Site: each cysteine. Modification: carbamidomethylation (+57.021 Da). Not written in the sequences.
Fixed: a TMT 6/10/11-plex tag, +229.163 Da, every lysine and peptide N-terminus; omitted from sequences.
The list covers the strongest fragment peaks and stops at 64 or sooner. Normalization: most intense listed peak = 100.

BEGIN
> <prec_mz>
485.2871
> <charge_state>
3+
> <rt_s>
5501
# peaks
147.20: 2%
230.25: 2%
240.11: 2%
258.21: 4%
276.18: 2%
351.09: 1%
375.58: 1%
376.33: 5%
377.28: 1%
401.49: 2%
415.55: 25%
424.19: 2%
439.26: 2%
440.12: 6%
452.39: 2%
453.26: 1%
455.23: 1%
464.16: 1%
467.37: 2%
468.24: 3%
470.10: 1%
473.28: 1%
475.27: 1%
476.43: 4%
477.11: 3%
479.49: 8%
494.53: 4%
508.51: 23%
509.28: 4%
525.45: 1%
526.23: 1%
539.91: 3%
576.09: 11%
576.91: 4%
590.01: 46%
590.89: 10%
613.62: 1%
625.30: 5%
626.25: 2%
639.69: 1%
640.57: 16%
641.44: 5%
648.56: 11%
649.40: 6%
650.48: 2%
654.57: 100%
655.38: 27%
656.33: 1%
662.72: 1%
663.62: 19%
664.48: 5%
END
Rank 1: EKIYSAER
Confidence: more likely than not
Peaks accounted for: 415.55 b3++, 640.57 b7++, 576.09 b6++, 625.30 y5, 626.25 y5 M+1

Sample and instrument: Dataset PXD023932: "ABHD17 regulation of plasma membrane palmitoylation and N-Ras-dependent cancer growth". The biological source of the sample is Homo sapiens. Experimental condition: strain: OCI-AML3; material: cells. Proteins were proteolysed with trypsin. Fragmentation was done with CID. MS2 resolution: low (0.5 m/z tolerance).